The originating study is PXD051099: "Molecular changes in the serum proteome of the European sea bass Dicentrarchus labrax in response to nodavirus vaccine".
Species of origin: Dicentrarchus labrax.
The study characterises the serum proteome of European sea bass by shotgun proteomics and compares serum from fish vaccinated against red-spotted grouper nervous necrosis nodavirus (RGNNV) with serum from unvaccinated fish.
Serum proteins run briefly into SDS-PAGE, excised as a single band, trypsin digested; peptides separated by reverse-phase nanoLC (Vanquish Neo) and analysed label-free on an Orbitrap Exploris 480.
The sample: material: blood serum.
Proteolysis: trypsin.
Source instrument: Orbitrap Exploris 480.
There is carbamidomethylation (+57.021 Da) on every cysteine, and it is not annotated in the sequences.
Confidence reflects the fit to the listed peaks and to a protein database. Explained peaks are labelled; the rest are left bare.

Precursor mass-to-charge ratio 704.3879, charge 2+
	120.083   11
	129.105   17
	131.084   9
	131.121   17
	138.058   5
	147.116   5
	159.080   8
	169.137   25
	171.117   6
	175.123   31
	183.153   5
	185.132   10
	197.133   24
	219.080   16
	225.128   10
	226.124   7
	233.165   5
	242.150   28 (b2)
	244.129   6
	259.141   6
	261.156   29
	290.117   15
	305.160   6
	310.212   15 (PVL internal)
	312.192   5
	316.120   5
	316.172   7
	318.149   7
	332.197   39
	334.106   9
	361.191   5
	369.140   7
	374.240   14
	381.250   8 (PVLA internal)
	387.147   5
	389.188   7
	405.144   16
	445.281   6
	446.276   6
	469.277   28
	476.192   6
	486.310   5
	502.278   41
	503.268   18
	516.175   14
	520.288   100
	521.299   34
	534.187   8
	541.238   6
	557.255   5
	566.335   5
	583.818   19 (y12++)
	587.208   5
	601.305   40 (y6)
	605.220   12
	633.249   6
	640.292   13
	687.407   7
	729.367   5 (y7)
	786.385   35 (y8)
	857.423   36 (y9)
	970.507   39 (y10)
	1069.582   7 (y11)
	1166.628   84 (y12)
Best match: IQPVLAGQPGQSGR
Reliability: high, 99%
Mods: none | Chemical formula: C60H102N20O19 | Bonds covered: 7 of 13 | From protein: Complement component c3b, tandem duplicate 1 (LOC127354096, A0A8C4GSL5) | Protein positions: 819-832 | Precursor neutral mass: 1406.761 Da | Order not shown by the fragments: I1-Q2, P9-R14